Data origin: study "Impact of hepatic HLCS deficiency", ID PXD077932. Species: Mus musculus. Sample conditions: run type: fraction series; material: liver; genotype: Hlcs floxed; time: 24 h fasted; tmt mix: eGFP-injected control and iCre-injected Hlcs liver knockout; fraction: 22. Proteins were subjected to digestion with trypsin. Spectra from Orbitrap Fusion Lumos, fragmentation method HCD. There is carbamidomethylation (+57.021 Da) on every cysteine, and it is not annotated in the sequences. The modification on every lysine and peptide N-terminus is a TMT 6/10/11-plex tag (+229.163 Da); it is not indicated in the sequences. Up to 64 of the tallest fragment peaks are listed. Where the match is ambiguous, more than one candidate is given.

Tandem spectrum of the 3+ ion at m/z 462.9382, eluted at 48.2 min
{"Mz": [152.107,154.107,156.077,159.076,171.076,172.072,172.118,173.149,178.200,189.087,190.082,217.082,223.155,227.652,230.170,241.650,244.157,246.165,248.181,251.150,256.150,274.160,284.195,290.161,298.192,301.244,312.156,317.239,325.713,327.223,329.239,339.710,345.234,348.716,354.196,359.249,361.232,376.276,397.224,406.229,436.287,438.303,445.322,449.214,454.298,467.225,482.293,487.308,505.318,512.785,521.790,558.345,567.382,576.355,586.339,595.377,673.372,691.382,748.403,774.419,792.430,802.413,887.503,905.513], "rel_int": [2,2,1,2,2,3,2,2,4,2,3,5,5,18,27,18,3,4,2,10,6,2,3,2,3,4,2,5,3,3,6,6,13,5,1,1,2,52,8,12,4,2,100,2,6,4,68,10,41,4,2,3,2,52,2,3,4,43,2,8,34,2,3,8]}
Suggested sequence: VH[Oxidation]LTDAEK, probability 45%
Neutral mass: 1385.793 Da
What each peak is:
- 376.276: y1
- 505.318: y2
- 576.355: y3
- 691.382: y4
- 792.430: y5
- 905.513: y6
- 329.239: b1
- 482.293: b2
- 241.650: b2 2+
- 595.377: b3
- 298.192: b3 2+
- 348.716: b4 2+
- 406.229: b5 2+
- 359.249: y1-NH3
- 487.308: y2-H2O
- 244.157: y2-H2O 2+
- 558.345: y3-H2O
- 673.372: y4-H2O
- 774.419: y5-H2O
- 887.503: y6-H2O
- 339.710: b4-H2O 2+
- 397.224: b5-H2O 2+
- 301.244: a1
- 454.298: a2
- 567.382: a3
- 189.087: int(TD-CO)
- 217.082: int(TD)
- 230.170: intact tag